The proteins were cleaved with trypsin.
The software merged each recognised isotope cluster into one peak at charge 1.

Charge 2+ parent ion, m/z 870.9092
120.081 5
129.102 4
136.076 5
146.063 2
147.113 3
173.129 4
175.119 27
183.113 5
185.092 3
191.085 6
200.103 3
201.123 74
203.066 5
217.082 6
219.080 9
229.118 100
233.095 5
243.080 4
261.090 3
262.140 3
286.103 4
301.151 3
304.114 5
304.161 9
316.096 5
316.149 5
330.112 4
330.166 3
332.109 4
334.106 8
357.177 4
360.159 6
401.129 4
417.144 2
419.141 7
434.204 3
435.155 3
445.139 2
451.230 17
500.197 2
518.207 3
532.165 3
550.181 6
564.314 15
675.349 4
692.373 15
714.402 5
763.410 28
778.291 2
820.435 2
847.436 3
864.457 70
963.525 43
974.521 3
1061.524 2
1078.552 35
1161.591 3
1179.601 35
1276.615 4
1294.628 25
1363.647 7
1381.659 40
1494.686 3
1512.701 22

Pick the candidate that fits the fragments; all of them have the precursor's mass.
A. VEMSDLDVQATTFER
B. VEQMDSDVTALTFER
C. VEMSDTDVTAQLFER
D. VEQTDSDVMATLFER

Option C.

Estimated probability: 0.99
Ion assignments:
imm F 120.081
y1 175.119
int. MS-CO 191.085
int. AQ 200.103
a2 201.123
int. SD 203.066
int. DT 217.082
int. MS 219.080
b2 229.118
int. EM-CO 233.095
int. EM-H2O 243.080
int. EM 261.090
int. SDT-H2O 286.103
int. TAQ 301.151
int. SDT 304.114
y2 304.161
int. MSD-H2O 316.096
int. TDV 316.149
int. DTD 332.109
int. MSD 334.106
b3 360.159
int. SDTD 419.141
y3-NH3 434.204
int. MSDT 435.155
y3 451.230
y4 564.314
y5-NH3 675.349
y5 692.373
y6 763.410
b7 778.291
y7-NH3 847.436
y7 864.457
y8 963.525
y9-NH3 1061.524
y9 1078.552
y10-H2O 1161.591
y10 1179.601
y11-H2O 1276.615
y11 1294.628
y12-H2O 1363.647
y12 1381.659
y13-H2O 1494.686
y13 1512.701